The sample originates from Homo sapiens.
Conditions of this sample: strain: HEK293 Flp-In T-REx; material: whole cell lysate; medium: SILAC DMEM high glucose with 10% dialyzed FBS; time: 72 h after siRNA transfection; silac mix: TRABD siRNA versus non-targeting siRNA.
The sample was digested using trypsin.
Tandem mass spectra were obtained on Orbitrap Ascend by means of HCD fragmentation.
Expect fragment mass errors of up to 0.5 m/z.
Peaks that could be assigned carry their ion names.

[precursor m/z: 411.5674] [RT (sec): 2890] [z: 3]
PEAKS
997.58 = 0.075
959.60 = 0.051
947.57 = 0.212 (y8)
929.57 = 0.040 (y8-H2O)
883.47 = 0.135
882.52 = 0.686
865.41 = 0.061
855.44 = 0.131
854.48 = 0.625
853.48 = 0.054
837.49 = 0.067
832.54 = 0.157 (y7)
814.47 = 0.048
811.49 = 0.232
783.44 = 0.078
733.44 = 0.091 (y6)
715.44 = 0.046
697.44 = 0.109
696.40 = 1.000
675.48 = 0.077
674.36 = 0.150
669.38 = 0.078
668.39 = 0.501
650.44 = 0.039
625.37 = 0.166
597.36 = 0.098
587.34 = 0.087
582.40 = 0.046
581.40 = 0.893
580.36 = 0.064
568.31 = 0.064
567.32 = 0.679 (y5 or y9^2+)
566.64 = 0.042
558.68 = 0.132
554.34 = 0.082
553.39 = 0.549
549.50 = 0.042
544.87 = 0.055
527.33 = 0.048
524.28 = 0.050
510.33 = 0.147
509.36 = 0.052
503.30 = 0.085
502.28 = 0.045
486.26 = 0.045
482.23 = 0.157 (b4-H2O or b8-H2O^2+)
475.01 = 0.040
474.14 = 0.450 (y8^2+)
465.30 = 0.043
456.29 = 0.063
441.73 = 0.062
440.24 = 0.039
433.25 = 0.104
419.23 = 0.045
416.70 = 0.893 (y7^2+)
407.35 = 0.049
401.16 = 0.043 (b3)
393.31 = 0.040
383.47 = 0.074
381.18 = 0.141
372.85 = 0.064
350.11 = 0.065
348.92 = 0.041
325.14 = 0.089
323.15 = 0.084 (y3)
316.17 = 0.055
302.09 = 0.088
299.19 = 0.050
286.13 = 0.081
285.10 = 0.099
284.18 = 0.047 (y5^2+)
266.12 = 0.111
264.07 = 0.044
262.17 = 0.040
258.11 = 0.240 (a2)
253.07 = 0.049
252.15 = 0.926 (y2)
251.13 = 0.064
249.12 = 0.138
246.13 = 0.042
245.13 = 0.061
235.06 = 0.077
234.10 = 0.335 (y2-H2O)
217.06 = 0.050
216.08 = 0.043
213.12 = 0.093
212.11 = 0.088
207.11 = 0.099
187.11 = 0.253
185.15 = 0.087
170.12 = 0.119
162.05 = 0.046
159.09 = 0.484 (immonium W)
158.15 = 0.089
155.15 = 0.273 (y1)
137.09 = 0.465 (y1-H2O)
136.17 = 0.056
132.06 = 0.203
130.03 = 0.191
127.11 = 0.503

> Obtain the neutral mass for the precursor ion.
1231.680 Da, calculated as (m/z − 1.00728) × 3.

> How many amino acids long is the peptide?
10 amino acid residues.

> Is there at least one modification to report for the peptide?
Yes, the peptide carries a heavy SILAC label on R5 and a heavy SILAC label on K10.

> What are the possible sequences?
VWDVR[Label:13C(6)15N(4)]PFAPK[Label:13C(6)15N(2)]
ID confidence: very high, 99%

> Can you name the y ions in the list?
y1, y2, y3, y5, y6, y7 and y8.

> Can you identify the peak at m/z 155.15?
For m/z 155.15, the assignment is y1: the last residue (K), charge 1+.